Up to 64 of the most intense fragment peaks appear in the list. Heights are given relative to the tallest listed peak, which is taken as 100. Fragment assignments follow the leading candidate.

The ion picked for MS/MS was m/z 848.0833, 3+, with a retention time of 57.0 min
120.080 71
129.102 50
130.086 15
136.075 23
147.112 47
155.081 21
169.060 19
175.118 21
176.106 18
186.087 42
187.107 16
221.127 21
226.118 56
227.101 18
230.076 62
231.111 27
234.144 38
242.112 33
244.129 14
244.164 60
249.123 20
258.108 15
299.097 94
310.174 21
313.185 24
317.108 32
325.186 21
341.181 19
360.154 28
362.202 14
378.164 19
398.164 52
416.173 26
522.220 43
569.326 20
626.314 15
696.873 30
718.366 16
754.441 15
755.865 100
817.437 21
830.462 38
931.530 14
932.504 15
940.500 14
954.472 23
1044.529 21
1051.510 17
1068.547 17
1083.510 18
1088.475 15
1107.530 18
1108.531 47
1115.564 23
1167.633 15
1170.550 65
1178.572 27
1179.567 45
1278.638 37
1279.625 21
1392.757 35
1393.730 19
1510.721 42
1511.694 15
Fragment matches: 147.112 y1 +K, 244.164 y2 +P, 569.326 y5 +PDI, 754.441 y7 +GK, 940.500 y9 +AD, 1167.633 y11 +VQ, 696.873 y13^2 +PQ, 249.123 b2 +FT, 378.164 b3 +E, 129.102 y1-H2O, 130.086 y1-NH3, 231.111 b2-H2O, 360.154 b3-H2O, 221.127 a2, 313.185 int QLA, 325.186 int PQV, 341.181 int KPD, 120.080 Imm-F
Best candidate: FTEMEEQLAAPQVQADGKPDIPK
Estimated confidence: 90%
Close rivals: nothing close
Modified residues: none; Elemental formula: C111H176N28O38S; Mass error: -5.5 ppm; Bonds covered: 9 of 22; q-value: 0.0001; Organism: Mus musculus; Precursor neutral mass: 2541.228 Da

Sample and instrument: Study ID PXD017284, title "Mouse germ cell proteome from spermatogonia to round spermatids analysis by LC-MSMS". In terms of species, the sample is from Mus musculus. The sample was digested using trypsin. MS/MS on Q Exactive HF, fragmentation by HCD.